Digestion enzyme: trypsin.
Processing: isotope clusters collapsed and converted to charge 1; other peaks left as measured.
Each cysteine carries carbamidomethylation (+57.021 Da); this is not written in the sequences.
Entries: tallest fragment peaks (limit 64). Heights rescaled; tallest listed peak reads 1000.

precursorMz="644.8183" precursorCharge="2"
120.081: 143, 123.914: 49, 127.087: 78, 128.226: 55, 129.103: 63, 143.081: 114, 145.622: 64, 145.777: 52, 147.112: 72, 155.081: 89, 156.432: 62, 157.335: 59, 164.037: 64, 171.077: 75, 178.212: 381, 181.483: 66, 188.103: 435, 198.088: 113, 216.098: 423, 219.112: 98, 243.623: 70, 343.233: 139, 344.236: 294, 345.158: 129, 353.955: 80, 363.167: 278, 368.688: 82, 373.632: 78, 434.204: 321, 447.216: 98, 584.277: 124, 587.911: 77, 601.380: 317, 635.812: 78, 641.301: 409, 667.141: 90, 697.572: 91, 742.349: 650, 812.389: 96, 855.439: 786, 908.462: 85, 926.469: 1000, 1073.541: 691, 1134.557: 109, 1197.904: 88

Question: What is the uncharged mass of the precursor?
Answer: Result 1287.622 Da; calc: (m/z − 1.00728) × 2.

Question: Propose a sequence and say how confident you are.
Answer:
- NTFAITGHGENK [99%]

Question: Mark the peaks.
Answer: 147.112: y1; 447.216: y4; 584.277: y5; 641.301: y6; 742.349: y7; 855.439: y8; 926.469: y9; 1073.541: y10; 216.098: b2; 363.167: b3; 434.204: b4; 129.103: y1-18; 908.462: y9-18; 198.088: b2-18; 345.158: b3-18; 188.103: a2; 635.812: precursor-18^2; 219.112: internal FA; 120.081: immonium F

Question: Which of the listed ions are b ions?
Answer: b2, b3 and b4.